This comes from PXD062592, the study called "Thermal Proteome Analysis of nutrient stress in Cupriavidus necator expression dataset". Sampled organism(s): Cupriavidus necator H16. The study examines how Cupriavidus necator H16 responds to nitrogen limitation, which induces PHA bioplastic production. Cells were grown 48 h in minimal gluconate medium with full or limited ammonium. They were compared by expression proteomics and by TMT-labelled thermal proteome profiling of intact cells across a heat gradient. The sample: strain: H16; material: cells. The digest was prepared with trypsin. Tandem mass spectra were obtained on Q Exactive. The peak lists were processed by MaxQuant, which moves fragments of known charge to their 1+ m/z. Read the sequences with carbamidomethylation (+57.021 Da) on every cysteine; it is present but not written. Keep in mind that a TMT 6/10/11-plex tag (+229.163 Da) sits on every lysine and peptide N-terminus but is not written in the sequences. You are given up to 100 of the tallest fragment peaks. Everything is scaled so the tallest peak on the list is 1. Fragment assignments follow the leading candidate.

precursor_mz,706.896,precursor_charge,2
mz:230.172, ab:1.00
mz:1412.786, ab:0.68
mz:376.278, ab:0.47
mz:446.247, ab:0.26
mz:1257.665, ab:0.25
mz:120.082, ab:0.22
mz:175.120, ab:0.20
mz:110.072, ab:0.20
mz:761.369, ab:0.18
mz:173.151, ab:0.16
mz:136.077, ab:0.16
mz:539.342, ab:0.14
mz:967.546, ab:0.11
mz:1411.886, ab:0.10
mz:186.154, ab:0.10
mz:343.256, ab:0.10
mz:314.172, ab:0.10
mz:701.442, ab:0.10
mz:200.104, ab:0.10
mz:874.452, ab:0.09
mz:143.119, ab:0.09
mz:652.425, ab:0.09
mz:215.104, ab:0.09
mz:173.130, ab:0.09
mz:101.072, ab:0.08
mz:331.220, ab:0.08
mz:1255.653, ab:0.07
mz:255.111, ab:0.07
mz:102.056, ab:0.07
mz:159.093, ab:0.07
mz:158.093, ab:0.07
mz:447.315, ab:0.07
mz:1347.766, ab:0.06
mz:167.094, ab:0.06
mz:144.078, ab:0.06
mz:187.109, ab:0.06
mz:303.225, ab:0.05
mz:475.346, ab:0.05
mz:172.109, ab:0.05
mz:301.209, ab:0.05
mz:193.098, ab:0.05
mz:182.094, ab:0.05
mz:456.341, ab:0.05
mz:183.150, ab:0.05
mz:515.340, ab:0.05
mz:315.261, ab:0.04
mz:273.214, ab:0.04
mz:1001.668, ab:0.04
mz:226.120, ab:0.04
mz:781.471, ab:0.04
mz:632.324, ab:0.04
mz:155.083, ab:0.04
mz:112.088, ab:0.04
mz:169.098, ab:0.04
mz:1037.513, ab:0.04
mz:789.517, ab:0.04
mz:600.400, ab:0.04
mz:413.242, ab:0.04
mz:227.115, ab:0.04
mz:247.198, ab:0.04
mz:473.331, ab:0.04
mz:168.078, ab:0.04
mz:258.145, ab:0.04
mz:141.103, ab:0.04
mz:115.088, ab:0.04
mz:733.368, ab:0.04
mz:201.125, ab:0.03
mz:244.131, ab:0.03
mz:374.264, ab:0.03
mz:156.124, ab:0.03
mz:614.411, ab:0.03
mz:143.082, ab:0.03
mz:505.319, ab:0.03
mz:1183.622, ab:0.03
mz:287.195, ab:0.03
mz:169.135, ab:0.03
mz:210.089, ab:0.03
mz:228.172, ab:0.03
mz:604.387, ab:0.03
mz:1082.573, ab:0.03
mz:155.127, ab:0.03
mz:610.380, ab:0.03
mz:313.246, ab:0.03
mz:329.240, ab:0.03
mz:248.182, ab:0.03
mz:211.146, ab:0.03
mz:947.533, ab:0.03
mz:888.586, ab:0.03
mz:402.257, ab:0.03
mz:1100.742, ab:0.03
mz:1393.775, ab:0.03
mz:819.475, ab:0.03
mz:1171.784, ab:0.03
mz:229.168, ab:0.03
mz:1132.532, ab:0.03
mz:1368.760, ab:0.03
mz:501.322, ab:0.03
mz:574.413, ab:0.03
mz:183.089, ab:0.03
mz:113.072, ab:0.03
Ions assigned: 376.28 y(1) +K, 539.34 y(2) +Y, 652.43 y(3) +I, 781.47 y(4) +E, 967.55 y(5) +W, 1082.57 y(6) +D, 331.22 b(1) +T, 446.25 b(2) +D, 632.32 b(3) +W, 761.37 b(4) +E, 874.45 b(5) +I, 1037.51 b(6) +Y, 303.23 a(1), 1412.79 p, 102.06 immonium E, 136.08 immonium Y, 159.09 immonium W, 230.17 cleaved tag
Peptide matches:
1. TDWEIYK (prob. 99%)
PTMs: only the fixed ones | Elemental formula: C61[13C]8H103N11[15N]2O18 | Theoretical neutral mass: 1411.7753 Da | Cleavages seen: 6 of 6 | Observed mass: 1411.777 Da | Order taken from the database: none